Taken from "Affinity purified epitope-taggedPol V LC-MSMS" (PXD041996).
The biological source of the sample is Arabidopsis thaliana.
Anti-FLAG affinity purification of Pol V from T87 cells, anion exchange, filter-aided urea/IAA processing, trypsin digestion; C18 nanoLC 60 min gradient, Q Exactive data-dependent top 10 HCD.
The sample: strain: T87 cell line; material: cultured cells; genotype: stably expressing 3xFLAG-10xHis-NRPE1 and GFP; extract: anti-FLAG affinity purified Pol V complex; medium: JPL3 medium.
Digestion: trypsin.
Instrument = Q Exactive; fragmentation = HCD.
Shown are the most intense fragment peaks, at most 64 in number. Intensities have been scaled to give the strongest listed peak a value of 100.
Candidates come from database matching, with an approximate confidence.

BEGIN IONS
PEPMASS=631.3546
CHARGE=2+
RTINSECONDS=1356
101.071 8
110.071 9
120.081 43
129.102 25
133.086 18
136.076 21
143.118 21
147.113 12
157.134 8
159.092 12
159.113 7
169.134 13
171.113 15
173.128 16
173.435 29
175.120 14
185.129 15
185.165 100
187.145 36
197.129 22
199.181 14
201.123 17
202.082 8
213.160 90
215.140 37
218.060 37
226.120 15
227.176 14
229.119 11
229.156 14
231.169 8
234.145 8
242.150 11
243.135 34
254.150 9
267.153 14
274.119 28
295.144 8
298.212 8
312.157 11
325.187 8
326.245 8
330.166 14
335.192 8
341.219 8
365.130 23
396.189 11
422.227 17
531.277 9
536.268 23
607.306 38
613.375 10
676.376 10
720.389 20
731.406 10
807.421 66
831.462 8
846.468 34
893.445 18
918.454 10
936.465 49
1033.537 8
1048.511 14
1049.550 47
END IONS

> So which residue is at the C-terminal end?
K, lysine.

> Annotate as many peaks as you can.
147.113  y1+
234.145  y2+
335.192  y3+
422.227  y4+
536.268  y5+
607.306  y6+
720.389  y7+
807.421  y8+
936.465  y9+
1049.550  y10+
213.160  b2+
326.245  b3+
129.102  y1-H2O+
918.454  y9-H2O+
185.165  a2+
312.157  int LES-H2O
330.166  int LES

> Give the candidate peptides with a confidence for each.
* VLLESLANSTSK	99%